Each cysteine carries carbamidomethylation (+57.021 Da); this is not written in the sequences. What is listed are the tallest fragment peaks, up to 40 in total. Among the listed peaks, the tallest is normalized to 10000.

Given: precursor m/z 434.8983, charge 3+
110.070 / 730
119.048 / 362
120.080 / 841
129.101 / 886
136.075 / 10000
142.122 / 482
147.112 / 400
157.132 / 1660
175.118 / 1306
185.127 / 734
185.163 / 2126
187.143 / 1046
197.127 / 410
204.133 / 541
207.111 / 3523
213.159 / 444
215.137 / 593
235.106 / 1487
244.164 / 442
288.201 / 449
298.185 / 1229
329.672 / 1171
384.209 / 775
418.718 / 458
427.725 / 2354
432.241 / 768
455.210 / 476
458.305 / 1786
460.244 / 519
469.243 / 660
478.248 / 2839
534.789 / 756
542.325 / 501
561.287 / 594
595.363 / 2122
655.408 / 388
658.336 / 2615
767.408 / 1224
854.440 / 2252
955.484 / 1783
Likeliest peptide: YALTSGDHGIIR (firm)
Molecular formula: C57H91N17O18
Cleavages seen: 8 of 11
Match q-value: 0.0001
Order not fixed by the main ion series: Y1-A2, G6-D7, G9-I10
Peak labels:
136.075,immonium Y
207.111,a2
478.248,y9(2+)
427.725,y8(2+)
854.440,y8
595.363,y5
458.305,y4
955.484,y9
157.132,int(AL-28)
235.106,b2
175.118,y1
298.185,y5(2+)
767.408,y7
187.143,int(LT-28)
384.209,y7(2+)
534.789,y10(2+)
185.127,int(AL)
110.070,immonium H
469.243,y9-18(2+)
215.137,int(LT)
418.718,y8-18(2+)
288.201,y2
197.127,int(LT-18)

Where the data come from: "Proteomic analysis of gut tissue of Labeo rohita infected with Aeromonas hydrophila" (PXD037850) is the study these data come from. Sample organism: Labeo rohita. The sample: material: intestine tissue; treatment: vehicle (PBS injection); time: 48 hours post infection. The proteins were cleaved with trypsin. Setup: Orbitrap Fusion, HCD.